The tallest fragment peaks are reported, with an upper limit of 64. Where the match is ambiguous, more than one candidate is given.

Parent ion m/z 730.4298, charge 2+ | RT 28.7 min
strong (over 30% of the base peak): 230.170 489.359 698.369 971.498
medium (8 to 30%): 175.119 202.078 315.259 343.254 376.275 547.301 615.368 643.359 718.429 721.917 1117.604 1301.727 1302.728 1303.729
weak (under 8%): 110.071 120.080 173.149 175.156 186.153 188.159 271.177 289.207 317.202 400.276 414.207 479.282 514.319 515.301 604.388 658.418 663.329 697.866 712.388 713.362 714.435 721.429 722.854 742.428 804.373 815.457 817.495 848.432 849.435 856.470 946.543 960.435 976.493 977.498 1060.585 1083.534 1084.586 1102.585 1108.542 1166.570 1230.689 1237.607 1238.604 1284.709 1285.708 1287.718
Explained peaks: 376.275 -> y1, 489.359 -> y2, 604.388 -> y3, 718.429 -> y4, 817.495 -> y5, 946.543 -> y6, 1060.585 -> y7, 1117.604 -> y8, 343.254 -> b1, 400.276 -> b2, 514.319 -> b3, 643.359 -> b4, 742.428 -> b5, 856.470 -> b6, 971.498 -> b7, 1084.586 -> b8, 315.259 -> a1, 615.368 -> a4, 714.435 -> a5, 721.429 -> parent-H2O 2+, 721.917 -> parent-NH3 2+, 230.170 -> intact tag
What it could be: {"(tmt)-IGNEVNDLK(tmt)": "99%"}
Molecular formula: C58[13C]8H112N14[15N]2O20; Monoisotopic mass: 1458.8448 Da; Neutral mass: 1458.845 Da; Stretches of unproven order: none

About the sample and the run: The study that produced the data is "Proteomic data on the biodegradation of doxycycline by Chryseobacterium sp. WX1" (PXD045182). The sample was taken from Chryseobacterium sp. P567. Experimental condition: strain: WX1; material: cells; time: 24 h; medium: doxycycline degradation medium. Proteins were proteolysed with trypsin. These are HCD spectra acquired on Orbitrap Exploris 480.